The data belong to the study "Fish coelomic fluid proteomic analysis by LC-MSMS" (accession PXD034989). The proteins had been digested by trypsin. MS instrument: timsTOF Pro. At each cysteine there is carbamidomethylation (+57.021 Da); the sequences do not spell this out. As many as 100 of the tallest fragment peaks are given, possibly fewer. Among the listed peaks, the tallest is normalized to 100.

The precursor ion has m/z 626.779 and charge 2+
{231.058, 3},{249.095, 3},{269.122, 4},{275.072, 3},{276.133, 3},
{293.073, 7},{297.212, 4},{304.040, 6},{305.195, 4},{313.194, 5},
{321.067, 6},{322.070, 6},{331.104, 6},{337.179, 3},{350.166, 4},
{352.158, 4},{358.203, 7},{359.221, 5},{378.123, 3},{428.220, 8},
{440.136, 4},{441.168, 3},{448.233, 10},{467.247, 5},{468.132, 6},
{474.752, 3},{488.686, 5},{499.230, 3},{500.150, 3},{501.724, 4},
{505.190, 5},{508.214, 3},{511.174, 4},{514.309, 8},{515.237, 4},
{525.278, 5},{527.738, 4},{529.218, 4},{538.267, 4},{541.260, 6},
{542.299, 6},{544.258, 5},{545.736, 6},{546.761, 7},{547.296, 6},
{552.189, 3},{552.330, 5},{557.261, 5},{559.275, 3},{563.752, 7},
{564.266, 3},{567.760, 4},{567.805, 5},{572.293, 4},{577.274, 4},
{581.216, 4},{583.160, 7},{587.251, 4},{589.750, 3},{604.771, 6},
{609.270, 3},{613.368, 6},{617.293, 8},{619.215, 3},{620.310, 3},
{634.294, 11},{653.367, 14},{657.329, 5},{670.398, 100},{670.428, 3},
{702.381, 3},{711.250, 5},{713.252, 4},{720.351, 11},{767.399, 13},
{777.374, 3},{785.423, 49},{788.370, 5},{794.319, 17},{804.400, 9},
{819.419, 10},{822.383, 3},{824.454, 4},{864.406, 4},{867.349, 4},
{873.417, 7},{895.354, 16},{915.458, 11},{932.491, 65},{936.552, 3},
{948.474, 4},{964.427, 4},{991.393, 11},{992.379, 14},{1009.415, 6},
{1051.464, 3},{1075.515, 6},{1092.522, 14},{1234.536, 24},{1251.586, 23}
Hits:
1. CCFDGVRPNK	secure
Mods: only the fixed ones
Formula: C51H81N17O16S2
Share of listed intensity explained: 43%
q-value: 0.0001
Precursor neutral mass: 1251.543 Da
Residues whose order the peaks leave open: P8-K10
Peaks accounted for:
| m/z | ion |
|---|---|
| 293.073 | a2 |
| 321.067 | b2 |
| 358.203 | y3 |
| 428.220 | internal DGVR |
| 440.136 | a3 |
| 468.132 | b3 |
| 514.309 | y4 |
| 546.761 | y9++ |
| 583.160 | b4 |
| 613.368 | y5 |
| 653.367 | y6-NH3 |
| 670.398 | y6 |
| 785.423 | y7 |
| 895.354 | b7 |
| 915.458 | y8-NH3 |
| 932.491 | y8 |
| 1075.515 | y9-NH3 |
| 1092.522 | y9 |